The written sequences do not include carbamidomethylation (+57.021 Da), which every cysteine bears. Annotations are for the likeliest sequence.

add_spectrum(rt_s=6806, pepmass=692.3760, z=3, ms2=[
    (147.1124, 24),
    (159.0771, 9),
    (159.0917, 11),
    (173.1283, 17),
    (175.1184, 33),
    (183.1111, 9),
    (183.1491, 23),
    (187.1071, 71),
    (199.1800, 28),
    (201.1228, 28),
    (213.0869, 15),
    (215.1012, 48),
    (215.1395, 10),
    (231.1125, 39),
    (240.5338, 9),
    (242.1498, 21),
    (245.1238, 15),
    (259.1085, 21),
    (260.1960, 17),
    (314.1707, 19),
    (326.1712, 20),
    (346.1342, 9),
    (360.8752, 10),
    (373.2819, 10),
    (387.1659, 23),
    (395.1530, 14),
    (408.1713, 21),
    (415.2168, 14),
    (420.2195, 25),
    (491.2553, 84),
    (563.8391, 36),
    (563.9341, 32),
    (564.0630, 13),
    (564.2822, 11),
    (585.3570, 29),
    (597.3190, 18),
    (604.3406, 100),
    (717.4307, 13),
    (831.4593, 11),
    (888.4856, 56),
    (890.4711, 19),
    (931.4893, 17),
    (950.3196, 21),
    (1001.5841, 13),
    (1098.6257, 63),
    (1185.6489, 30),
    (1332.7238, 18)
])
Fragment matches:
604.3406 y6
491.2553 y5
187.1071 a2
1098.6257 y11
888.4856 y9
215.1012 b2
175.1184 y1
1185.6489 y12
201.1228 int VT
420.2195 y4
242.1498 int LQ
890.4711 b8
314.1707 b3
1332.7238 y13
597.3190 b6-18
173.1283 int VT-28
245.1238 y2-17
415.2168 b4
717.4307 y7
1001.5841 y10
831.4593 y8
183.1111 int VT-18
159.0771 int AS
Rank 1: DVVTSLQFSPLGNLLASASR (prob. 99%)
Modifications: none; Theoretical neutral mass: 2074.1059 Da; Error: +0.1 ppm; Share of listed intensity explained: 61%; Bond coverage: 14 of 19; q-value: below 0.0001

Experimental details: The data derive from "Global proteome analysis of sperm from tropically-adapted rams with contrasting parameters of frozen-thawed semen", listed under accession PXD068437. Source species: Ovis aries. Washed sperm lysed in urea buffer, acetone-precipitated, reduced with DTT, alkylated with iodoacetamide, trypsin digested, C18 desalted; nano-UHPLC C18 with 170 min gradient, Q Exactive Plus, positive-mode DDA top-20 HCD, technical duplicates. Conditions of this sample: strain: hair sheep. Enzymatic digestion was performed using trypsin. Analysis was carried out on Q Exactive Plus.